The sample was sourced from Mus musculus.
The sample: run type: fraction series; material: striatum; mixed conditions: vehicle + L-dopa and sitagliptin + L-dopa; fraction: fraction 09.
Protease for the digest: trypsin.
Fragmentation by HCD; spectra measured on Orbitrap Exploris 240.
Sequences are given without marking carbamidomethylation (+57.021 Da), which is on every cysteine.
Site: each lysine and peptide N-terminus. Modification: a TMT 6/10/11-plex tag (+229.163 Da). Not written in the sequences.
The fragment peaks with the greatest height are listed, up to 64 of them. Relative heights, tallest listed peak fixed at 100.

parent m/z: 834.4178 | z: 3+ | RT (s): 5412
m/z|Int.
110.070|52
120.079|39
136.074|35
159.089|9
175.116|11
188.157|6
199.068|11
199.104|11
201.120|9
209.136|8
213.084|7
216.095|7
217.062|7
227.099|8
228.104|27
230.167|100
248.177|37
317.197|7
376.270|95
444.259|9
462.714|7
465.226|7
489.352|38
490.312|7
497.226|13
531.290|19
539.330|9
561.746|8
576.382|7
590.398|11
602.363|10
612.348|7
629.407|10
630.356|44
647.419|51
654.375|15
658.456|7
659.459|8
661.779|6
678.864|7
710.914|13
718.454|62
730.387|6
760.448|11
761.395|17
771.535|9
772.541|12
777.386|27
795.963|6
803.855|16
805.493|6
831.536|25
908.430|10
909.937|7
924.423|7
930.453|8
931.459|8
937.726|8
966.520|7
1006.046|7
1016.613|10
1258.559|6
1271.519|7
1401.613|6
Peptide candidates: {"DVSVM[+15.9949]M[+15.9949]SEMDVNAIAGTLK": "moderate", "DVSVMM[+15.9949]SEM[+15.9949]DVNAIAGTLK": "very low", "DVSVM[+15.9949]MSEM[+15.9949]DVNAIAGTLK": "very low"}
Same sequence; the site is what is uncertain.
Protein match: Breakpoint cluster region protein (Bcr, Q6PAJ1) | Residues: 1110-1128
Annotated peaks (top candidate): 230.167 whole tag | 376.270 y_1 | 718.454 y_5 | 647.419 y_4 | 630.356 b_4 | 489.352 y_2 | 777.386 b_5 | 831.536 y_6 | 531.290 b_3 | 590.398 y_3 | 1016.613 y_8 | 602.363 a_4 | 629.407 y_4-H2O | 444.259 b_2 | 317.197 a_1 | 924.423 b_6 | 612.348 b_4-H2O